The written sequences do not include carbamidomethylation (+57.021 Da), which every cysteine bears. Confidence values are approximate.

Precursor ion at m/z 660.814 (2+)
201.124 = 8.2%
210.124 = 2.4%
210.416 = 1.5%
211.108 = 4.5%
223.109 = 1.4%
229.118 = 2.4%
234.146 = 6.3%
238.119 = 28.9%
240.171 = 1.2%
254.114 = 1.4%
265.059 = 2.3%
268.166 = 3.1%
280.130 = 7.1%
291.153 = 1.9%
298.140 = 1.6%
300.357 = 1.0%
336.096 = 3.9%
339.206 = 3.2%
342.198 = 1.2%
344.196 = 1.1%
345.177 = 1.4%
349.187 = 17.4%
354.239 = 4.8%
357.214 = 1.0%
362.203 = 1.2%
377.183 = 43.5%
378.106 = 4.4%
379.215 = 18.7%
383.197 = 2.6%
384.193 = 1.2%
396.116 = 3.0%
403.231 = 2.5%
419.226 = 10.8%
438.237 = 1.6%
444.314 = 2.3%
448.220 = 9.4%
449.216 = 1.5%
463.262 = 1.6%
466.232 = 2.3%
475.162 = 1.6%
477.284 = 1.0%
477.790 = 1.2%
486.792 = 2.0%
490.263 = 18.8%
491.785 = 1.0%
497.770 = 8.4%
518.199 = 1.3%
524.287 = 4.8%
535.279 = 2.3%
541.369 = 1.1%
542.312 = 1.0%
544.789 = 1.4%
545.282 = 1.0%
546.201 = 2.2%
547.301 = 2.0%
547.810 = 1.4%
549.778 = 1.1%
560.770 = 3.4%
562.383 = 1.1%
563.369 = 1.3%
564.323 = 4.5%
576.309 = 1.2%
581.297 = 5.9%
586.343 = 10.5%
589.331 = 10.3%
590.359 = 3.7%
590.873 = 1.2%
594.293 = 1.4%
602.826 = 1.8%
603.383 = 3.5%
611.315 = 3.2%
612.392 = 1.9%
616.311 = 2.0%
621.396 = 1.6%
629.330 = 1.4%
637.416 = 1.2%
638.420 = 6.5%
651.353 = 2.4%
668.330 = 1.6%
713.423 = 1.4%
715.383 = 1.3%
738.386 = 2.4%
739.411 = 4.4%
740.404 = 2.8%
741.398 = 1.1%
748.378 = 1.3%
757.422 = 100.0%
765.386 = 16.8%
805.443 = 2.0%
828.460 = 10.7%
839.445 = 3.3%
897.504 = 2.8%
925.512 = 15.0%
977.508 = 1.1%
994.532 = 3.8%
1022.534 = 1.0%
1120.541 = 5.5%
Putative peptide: EVS(ph)PAPAVAGQSK [99%]
Modified residues: phosphorylation on S3
Elemental formula: C53H90N15O22P
Calculated mass: 1319.6122 Da
Share of listed intensity explained: 51%
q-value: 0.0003
Source protein: Signal-induced proliferation-associated 1-like protein 3 (SIPA1L3, O60292)
Fragment matches:
757.422: y8
490.263: y5
379.215: y8++
925.512: y10
419.226: y4
828.460: y9
589.331: y6
497.770: y11-H3PO4++
201.124: a2
234.146: y2
524.287: int. PAVAGQ
211.108: b2-H2O
378.106: b3-H2O
739.411: y8-H2O
336.096: int. S(ph)PA
994.532: y11-H3PO4
339.206: int. APAV
268.166: int. PAV
396.116: b3
229.118: b2
466.232: b5-H3PO4
265.059: int. S(ph)P
546.201: b5-H2O
547.301: y12-H3PO4++
463.262: y10++
298.140: b3-H3PO4
475.162: b4-H2O
345.177: y3-NH3
362.203: y3
344.196: y3-H2O

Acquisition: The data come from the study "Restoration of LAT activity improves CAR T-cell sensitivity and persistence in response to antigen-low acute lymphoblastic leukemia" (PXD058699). The sample under study is from Homo sapiens. Conditions of this sample: strain: Jurkat (CD22BBz CAR clone) co-incubated with NALM6; material: cells; time: 15 min co-incubation; extract: phosphopeptides (TiO2 and Fe-NTA enrichment); fraction: high pH fraction 11. Protein digestion was performed with trypsin. The spectra come from Q Exactive HF-X, and fragmentation was by HCD.